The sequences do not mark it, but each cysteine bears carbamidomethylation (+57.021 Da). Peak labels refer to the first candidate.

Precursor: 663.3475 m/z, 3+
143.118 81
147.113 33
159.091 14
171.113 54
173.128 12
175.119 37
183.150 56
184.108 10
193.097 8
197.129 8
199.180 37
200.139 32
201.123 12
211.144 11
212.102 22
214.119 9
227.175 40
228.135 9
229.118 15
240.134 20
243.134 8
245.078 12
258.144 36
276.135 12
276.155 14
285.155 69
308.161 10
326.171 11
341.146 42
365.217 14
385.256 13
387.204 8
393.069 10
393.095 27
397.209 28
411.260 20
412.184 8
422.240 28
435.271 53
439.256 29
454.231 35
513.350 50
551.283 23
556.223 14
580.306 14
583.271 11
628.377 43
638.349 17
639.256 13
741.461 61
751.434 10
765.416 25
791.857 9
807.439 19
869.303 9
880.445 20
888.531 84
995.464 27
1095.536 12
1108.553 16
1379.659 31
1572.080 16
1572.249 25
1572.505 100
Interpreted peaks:
- 147.113: y1
- 422.240: y3
- 551.283: y4
- 765.416: y6
- 880.445: y7
- 995.464: y8
- 1108.553: y9
- 227.175: b2
- 638.349: b6
- 751.434: b7
- 258.144: y2-NH3
- 199.180: a2
Best hit: ILAPNELELDDTLEFQK
Assignment confidence: confident, 99%
Other contenders: nothing close
Mods: none
Molecular formula: C89H142N20O31
Monoisotopic mass: 1987.0150 Da
Precursor error: +2.9 ppm
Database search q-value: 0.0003
Taxon: Schistosoma mansoni
Measured neutral mass: 1987.021 Da
Residues the ladder does not order: A3-E6, T12-L13, F15-Q16

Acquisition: The sample derives from Schistosoma mansoni. Cleavage enzyme: trypsin.